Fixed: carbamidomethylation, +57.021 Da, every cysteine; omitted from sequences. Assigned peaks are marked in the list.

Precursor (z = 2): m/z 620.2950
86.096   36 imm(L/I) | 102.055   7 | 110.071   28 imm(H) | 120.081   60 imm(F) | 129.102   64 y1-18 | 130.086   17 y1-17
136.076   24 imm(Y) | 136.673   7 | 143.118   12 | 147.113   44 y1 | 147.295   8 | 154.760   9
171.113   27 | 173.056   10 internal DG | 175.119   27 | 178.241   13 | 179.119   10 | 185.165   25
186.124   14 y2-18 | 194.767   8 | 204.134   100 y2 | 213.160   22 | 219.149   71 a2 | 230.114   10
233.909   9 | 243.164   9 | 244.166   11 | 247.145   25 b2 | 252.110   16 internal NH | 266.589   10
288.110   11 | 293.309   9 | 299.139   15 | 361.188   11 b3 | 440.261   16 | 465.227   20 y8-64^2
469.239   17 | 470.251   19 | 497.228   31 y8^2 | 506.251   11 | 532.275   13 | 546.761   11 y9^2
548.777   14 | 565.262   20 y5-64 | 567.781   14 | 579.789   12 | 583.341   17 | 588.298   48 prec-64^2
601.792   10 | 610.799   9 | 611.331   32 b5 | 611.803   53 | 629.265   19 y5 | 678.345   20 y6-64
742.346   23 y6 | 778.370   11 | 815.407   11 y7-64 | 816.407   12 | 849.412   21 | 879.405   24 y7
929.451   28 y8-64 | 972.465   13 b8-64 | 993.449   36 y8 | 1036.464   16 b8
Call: FVNHLM(ox)YDGK (prob. 0.99)
Mods: oxidation on M6
Elemental formula: C56H82N14O16S
Theoretical neutral mass: 1238.5754 Da
Matched intensity: 63%
Bonds covered: 7 of 9
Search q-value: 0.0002
Organism: Prevotella intermedia
Precursor neutral mass: 1238.575 Da
Residues whose order the peaks leave open: M6-D8

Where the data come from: The sample was obtained from Prevotella intermedia ATCC 25611 = DSM 20706. The sample: strain: ATCC 25611. For digestion, trypsin was used. The fragmentation method was HCD, and the measurements were made on Orbitrap Fusion Lumos.